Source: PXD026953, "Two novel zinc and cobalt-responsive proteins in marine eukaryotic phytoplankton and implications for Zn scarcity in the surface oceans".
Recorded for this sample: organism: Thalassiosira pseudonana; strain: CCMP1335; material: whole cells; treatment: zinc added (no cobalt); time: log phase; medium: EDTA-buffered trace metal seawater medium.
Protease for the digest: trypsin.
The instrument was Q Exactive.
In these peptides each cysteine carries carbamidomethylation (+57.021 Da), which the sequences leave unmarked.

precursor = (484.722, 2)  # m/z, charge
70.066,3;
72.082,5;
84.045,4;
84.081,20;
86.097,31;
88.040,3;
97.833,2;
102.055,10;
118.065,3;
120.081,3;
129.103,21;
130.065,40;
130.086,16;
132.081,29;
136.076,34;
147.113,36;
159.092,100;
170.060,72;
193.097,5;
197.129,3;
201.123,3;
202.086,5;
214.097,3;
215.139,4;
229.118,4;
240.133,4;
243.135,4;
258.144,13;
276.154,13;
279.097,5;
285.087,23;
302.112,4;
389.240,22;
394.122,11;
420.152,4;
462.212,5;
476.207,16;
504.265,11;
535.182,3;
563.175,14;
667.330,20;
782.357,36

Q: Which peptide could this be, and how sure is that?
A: WDYDLEK
Probability correct: 0.99

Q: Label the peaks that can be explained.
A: 147.113 is y1+, 276.154 is y2+, 389.240 is y3+, 504.265 is y4+, 667.330 is y5+, 782.357 is y6+, 302.112 is b2+, 129.103 is y1-H2O+, 130.086 is y1-NH3+, 258.144 is y2-H2O+, 476.207 is parent-NH3++, 201.123 is internal DL-CO, 215.139 is internal LE-CO, 229.118 is internal DL, 243.135 is internal LE, 279.097 is internal DY, 394.122 is internal DYD, 84.045 is immonium E-H2O, 84.081 is immonium K-NH3, 86.097 is immonium L/I, 88.040 is immonium D, 102.055 is immonium E, 136.076 is immonium Y, 159.092 is immonium W

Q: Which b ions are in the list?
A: b2.

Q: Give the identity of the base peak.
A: m/z 159.092 is immonium W: the immonium ion of tryptophan.